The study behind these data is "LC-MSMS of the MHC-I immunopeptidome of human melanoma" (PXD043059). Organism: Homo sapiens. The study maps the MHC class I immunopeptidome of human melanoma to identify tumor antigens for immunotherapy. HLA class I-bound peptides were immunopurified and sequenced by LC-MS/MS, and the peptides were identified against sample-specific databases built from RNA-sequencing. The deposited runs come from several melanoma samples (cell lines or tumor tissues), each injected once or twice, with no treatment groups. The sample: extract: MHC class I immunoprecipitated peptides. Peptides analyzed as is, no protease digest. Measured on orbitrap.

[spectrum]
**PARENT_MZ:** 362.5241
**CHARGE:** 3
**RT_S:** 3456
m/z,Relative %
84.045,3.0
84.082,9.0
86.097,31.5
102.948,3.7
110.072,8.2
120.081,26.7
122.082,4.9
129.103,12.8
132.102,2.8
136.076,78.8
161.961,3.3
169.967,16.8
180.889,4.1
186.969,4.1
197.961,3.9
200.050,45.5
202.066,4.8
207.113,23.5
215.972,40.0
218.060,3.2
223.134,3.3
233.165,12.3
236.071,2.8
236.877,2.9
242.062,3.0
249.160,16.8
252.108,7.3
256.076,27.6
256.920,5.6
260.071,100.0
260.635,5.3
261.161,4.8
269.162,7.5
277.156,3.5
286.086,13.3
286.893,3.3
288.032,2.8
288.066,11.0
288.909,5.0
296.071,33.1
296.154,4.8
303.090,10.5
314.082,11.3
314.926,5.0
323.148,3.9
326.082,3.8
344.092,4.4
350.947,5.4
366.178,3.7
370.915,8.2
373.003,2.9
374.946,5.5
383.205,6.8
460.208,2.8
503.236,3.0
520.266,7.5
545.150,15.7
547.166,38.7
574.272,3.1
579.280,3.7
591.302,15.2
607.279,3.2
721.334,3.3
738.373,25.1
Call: AYLFAHNHL
Match confidence: 99%
Lower-ranked matches: n/a
Chemical formula: C52H72N14O12
Calculated monoisotopic mass: 1084.5454 Da
Intensity explained: 33%
Cleavages seen: 6 of 8
Organism: Homo sapiens
Fragment matches:
  86.097 Imm-L/I
  110.072 Imm-H
  120.081 Imm-F
  132.102 y1
  136.076 Imm-Y
  207.113 a2
  260.635 y4²⁺
  269.162 y2
  296.154 y5²⁺
  323.148 internal-AHN
  366.178 y3-NH3
  383.205 y3
  460.208 internal-AHNH
  503.236 y4-NH3
  520.266 y4
  574.272 y5-NH3
  591.302 y5
  738.373 y6